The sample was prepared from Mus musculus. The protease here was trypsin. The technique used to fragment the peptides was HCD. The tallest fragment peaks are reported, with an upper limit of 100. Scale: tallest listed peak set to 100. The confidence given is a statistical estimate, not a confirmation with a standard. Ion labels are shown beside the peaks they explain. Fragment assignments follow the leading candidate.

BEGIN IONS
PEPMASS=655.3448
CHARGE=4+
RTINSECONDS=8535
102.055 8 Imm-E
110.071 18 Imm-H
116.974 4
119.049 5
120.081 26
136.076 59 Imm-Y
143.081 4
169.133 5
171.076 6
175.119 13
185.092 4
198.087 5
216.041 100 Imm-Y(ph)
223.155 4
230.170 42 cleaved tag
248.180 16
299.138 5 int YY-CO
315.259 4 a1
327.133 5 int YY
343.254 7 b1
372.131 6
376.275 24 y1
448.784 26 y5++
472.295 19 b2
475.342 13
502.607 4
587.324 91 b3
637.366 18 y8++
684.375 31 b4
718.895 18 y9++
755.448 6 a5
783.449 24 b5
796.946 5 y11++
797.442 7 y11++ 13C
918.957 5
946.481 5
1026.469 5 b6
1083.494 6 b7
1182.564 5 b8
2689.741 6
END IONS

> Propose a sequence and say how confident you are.
[+229.1629]-IEDPVY[+79.9663]GVYYVDHINRK[+229.1629] - 99%